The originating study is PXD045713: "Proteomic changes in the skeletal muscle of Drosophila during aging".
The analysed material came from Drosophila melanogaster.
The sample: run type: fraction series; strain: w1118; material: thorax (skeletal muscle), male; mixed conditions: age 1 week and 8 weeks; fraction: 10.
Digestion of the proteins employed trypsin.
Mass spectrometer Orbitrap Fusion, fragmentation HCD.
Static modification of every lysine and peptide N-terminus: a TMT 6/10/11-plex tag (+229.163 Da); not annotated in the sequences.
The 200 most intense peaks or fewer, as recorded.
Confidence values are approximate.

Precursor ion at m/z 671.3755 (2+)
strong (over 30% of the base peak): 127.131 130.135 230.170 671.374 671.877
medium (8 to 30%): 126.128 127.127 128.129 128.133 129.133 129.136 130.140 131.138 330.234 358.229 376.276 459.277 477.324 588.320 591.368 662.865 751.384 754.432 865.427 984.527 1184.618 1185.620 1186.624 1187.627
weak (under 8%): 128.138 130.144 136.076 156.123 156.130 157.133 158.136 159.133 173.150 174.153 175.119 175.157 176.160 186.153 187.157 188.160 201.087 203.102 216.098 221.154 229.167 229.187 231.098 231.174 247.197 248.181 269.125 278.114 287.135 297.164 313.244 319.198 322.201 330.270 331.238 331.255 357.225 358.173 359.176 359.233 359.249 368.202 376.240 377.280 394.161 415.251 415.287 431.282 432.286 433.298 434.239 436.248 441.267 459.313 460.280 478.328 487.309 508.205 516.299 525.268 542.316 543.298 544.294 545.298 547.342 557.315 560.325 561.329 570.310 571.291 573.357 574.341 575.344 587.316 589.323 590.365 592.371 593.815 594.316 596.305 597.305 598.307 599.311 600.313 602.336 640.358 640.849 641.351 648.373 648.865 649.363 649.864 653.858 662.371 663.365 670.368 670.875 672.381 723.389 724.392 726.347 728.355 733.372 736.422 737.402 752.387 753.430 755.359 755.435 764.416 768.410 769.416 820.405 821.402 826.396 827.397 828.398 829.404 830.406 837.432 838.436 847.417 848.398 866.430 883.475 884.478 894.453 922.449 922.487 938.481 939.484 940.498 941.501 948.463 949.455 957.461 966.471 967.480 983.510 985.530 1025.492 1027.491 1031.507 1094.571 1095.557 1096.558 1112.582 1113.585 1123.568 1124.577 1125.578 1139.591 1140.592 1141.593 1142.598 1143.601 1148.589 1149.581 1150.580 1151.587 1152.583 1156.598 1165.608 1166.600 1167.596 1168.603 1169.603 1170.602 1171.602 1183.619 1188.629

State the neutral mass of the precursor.
1340.736 Da, from (m/z − 1.00728) × 2.

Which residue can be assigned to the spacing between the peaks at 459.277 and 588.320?
Between the peaks lies a gap of 129.043, matching glutamate (E), for which the residue mass is 129.043.

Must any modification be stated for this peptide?
The answer is no.

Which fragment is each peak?
126.128 [reporter ion]; 127.127 [reporter ion]; 127.131 [reporter ion]; 128.129 [reporter ion]; 128.133 [reporter ion]; 128.138 [reporter ion]; 129.133 [reporter ion]; 129.136 [reporter ion]; 130.135 [reporter ion]; 130.140 [reporter ion]; 130.144 [reporter ion]; 131.138 [reporter ion]; 136.076 [immonium Y]; 203.102 [internal TE-CO]; 216.098 [internal NT]; 230.170 [intact tag]; 231.098 [internal TE]; 231.174 [intact tag iso1]; 278.114 [internal YN]; 330.234 [a(1)]; 331.238 [a(1) iso1]; 358.229 [b(1)]; 359.233 [b(1) iso1]; 359.249 [y(1)-NH3]; 376.276 [y(1)]; 377.280 [y(1) iso1]; 394.161 [internal TEY]; 431.282 [a(2)]; 432.286 [a(2) iso1]; 441.267 [b(2)-H2O]; 459.277 [b(2)]; 459.313 [y(2)-H2O]; 460.280 [b(2) iso1]; 477.324 [y(2)]; 478.328 [y(2) iso1]; 508.205 [internal TEYN]; 560.325 [a(3)]; 561.329 [a(3) iso1]; 570.310 [b(3)-H2O]; 571.291 [b(3)-NH3]; 573.357 [y(3)-H2O]; 574.341 [y(3)-NH3]; 575.344 [y(3)-NH3 iso1]; 588.320 [b(3)]; 589.323 [b(3) iso1]; 591.368 [y(3)]; 592.371 [y(3) iso1]; 662.371 [precursor-H2O++]; 662.865 [precursor-NH3++]; 663.365 [precursor-NH3++ iso1]; 671.374 [precursor++]; 671.877 [precursor++ iso1]; 672.381 [precursor++ iso2]; 723.389 [a(4)]; 724.392 [a(4) iso1]; 733.372 [b(4)-H2O]; 736.422 [y(4)-H2O]; 737.402 [y(4)-NH3]; 751.384 [b(4)]; 752.387 [b(4) iso1]; 754.432 [y(4)]; 755.435 [y(4) iso1]; 837.432 [a(5)]; 838.436 [a(5) iso1]; 847.417 [b(5)-H2O]; 848.398 [b(5)-NH3]; 865.427 [b(5)]; 866.430 [b(5) iso1]; 883.475 [y(5)]; 884.478 [y(5) iso1]; 938.481 [a(6)]; 939.484 [a(6) iso1]; 948.463 [b(6)-H2O]; 949.455 [b(6)-NH3]; 966.471 [b(6)]; 967.480 [b(6) iso1]; 984.527 [y(6)]; 985.530 [y(6) iso1]

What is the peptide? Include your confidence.
QTEYNTK (99%)

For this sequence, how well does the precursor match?
Referenced to the computed m/z of 671.3744, the error is +1.7 ppm.

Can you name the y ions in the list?
y1, y2, y3, y4, y5 and y6.

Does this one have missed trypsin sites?
No, none.

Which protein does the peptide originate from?
ATPase family AAA domain-containing protein 3A homolog (bor, Q9VEX6), residues 92 to 98.